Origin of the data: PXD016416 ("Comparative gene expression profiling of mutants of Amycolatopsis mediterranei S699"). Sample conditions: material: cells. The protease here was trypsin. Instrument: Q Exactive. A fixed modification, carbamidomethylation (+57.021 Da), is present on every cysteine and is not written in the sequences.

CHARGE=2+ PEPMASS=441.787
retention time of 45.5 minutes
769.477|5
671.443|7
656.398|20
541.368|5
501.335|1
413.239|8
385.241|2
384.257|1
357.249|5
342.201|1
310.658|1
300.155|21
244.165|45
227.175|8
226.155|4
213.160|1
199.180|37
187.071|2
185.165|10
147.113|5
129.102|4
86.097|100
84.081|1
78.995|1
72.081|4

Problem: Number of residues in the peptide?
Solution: 8 residues.

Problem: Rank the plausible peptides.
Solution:
* LLDALLPK (prob. 0.99)

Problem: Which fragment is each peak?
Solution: 147.113 -> y1+ | 244.165 -> y2+ | 357.249 -> y3+ | 541.368 -> y5+ | 656.398 -> y6+ | 769.477 -> y7+ | 385.241 -> y7++ | 227.175 -> b2+ | 342.201 -> b3+ | 413.239 -> b4+ | 129.102 -> y1-H2O+ | 226.155 -> y2-H2O+ | 199.180 -> a2+ | 187.071 -> int. DA | 300.155 -> int. LDA | 84.081 -> imm. K-NH3 | 86.097 -> imm. L/I

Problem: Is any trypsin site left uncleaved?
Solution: Zero.

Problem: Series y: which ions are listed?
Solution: y1, y2, y3, y5, y6 and y7.

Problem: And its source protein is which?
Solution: ATP synthase gamma chain (atpG, A0A9R0P518), residues 233 to 240.